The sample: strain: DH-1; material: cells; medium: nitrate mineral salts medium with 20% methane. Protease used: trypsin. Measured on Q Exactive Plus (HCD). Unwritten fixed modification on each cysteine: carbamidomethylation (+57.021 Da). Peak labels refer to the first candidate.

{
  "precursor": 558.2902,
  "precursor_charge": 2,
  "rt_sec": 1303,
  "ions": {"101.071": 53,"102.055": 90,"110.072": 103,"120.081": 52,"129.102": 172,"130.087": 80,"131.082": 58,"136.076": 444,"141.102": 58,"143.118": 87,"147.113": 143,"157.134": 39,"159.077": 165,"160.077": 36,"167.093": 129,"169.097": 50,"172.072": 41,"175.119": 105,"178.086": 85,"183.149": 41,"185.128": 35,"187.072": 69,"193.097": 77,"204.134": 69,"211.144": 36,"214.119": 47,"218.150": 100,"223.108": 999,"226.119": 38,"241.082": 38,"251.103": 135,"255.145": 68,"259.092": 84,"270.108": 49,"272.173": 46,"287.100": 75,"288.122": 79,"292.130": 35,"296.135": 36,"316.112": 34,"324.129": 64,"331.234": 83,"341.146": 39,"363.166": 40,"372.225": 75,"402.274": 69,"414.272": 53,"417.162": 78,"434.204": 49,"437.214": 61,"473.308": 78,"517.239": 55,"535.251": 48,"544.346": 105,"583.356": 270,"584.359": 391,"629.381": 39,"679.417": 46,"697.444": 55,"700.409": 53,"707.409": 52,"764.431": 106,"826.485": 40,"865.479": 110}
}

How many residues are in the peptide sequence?
It has 11 residues.

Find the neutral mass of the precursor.
1114.566 Da, found by subtracting 1.00728 from the m/z and multiplying the difference by 2.

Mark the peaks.
y1 147.113, y2 218.150, y3 331.234, y4 402.274, y5 473.308, y6 544.346, y7 707.409, y8 764.431, y9 865.479, b2 251.103, y1-H2O 129.102, y1-NH3 130.087, a2 223.108, internal TG-CO 131.082, internal AL-CO 157.134, internal TG 159.077, internal AL 185.128, internal AAA 214.119, internal GYA 292.130, internal GYAA 363.166, immonium Y 136.076

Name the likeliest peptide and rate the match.
#1 SYTGYAAALAK [very high]

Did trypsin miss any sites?
No site was missed.

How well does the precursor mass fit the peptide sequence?
Compared with the calculated m/z (558.2902), the error amounts to 0.0 ppm.

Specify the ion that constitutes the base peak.
The peak at m/z 223.108 is the ion a2, which here means the first 2 residues (SY), charge 1+, minus CO.